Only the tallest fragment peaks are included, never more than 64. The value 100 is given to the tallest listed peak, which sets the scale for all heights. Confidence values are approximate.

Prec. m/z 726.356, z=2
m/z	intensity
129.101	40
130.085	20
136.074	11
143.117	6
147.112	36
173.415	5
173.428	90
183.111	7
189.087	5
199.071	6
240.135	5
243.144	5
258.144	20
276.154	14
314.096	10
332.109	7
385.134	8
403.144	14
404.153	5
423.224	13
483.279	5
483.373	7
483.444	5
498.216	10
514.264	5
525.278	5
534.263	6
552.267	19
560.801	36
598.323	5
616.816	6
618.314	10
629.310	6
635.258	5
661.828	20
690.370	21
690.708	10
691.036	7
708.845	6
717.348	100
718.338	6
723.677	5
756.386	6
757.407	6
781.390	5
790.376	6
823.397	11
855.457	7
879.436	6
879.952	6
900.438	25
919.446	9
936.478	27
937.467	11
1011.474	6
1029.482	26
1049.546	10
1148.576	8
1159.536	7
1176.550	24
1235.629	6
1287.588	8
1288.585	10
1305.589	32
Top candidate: ESDAILRDEFEK, almost certain
PTMs: none | Molecular formula: C62H98N16O24 | Matched intensity: 67% | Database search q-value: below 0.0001 | Protein: GMP synthase (glutamine-hydrolyzing) (guaA, C0D658) | Neutral mass: 1450.697 Da | Order not fixed by the main ion series: R7-D8
Fragment annotation: 147.11: y(1), 276.15: y(2), 423.22: y(3), 552.27: y(4), 823.40: y(6), 936.48: y(7), 1049.55: y(8), 525.28: y(8)(2+), 560.80: y(9)(2+), 1235.63: y(10), 618.31: y(10)(2+), 661.83: y(11)(2+), 332.11: b(3), 403.14: b(4), 629.31: b(6), 900.44: b(8), 1029.48: b(9), 1176.55: b(10), 1305.59: b(11), 129.10: y(1)-H2O, 130.09: y(1)-NH3, 258.14: y(2)-H2O, 919.45: y(7)-NH3, 199.07: b(2)-H2O, 314.10: b(3)-H2O, 385.13: b(4)-H2O, 498.22: b(5)-H2O, 1011.47: b(9)-H2O, 1159.54: b(10)-NH3, 1287.59: b(11)-H2O, 189.09: a(2), 717.35: precursor-H2O(2+), 1288.59: b(11)-H2O+i

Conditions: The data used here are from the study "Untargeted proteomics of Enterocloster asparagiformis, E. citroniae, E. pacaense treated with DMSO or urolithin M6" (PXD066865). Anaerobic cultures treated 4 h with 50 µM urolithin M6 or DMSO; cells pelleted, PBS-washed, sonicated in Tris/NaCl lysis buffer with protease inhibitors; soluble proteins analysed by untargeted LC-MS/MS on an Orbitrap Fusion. Conditions of this sample: material: cell lysate; treatment: vehicle (DMSO); time: 4 h. Protease for the digest: trypsin. Analysis was carried out on Orbitrap Fusion.